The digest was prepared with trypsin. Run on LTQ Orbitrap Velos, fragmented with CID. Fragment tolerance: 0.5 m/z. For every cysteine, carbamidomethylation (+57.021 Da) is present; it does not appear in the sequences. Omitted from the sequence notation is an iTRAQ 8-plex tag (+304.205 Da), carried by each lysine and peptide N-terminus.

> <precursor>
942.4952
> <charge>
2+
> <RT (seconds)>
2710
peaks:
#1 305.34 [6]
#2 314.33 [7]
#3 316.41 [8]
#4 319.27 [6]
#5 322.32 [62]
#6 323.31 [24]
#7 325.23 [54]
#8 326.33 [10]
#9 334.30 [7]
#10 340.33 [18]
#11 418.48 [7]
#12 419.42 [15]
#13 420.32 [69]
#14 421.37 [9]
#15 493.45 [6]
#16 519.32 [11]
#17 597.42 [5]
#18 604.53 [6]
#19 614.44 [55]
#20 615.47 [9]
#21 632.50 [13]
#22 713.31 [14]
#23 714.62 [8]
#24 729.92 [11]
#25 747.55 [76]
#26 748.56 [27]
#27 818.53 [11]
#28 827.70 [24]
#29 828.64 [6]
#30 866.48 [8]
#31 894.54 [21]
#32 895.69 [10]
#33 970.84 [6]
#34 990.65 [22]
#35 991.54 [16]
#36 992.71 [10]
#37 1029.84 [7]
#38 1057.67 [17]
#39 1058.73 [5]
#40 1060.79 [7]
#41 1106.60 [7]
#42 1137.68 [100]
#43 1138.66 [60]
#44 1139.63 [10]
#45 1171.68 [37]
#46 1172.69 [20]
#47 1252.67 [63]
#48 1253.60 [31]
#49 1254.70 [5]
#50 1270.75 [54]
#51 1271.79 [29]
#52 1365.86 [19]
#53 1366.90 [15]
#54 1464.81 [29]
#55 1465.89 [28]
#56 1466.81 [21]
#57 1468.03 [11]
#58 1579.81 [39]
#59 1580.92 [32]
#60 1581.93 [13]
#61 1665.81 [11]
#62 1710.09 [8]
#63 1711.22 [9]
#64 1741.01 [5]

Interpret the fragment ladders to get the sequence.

The precursor is at m/z 942.4952, its charge is 2+, and its neutral mass is 1882.976 Da.

y ladder as read from the C-terminus, with water plus a proton (19.018) as the base:
y? 418.48: +399.46 = an unresolved gap
y? 614.44: +195.96 = a gap (could be P + V, in either order)
y? 827.70: +213.26 = a gap (could be G + R, or N + V, in either order)
y? 990.65: +162.95 = Y
y? 1137.68: +147.03 = F
y? 1252.67: +114.99 = D
y? 1365.86: +113.19 = L/I
y? 1464.81: +98.95 = V
Between the last y ion and the whole peptide (MH+): 419.17 = D with the terminal +304.21

b series | from N-terminus | start H+ (1.007):
b1 420.32: +419.31 = D with the terminal +304.21
b2 519.32: +99.00 = V
b3 632.50: +113.18 = L/I
b4 747.55: +115.05 = D
b5 894.54: +146.99 = F
b6 1057.67: +163.13 = Y
b7 1171.68: +114.01 = N
b8 1270.75: +99.07 = V
b? 1710.09: +439.34 = an unresolved gap
Interval from the last b ion to the full peptide (MH+ less H2O): 155.88 = R

Between the cleavages of b 1710.09 and y 418.48, by the precursor mass: 243.58 = an unresolved gap

From these steps alone: DVLDFYNV(195.96 Da)(243.58 Da)R. Any L could be I.

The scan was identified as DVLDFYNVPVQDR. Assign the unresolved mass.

195.96: PV, 196.121 by calculation
243.58: QD, 243.086 by calculation
The peptide's calculated mass is 1882.973 Da.

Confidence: confident, 99%
Fragment assignments: 418.48 [y(3)] | 420.32 [b(1)] | 421.37 [b(1) 13C] | 519.32 [b(2)] | 597.42 [y(5)-NH3] | 604.53 [a(3)] | 614.44 [y(5)] | 615.47 [y(5) 13C] | 632.50 [b(3)] | 747.55 [b(4)] | 748.56 [b(4) 13C] | 827.70 [y(7)] | 828.64 [y(7) 13C] | 866.48 [a(5)] | 894.54 [b(5)] | 895.69 [b(5) 13C] | 990.65 [y(8)] | 991.54 [y(8) 13C] | 1057.67 [b(6)] | 1058.73 [b(6) 13C] | 1137.68 [y(9)] | 1138.66 [y(9) 13C] | 1171.68 [b(7)] | 1172.69 [b(7) 13C] | 1252.67 [y(10)] | 1253.60 [y(10) 13C] | 1270.75 [b(8)] | 1271.79 [b(8) 13C] | 1365.86 [y(11)] | 1366.90 [y(11) 13C] | 1464.81 [y(12)] | 1465.89 [y(12) 13C] | 1710.09 [b(12)] | 1711.22 [b(12) 13C]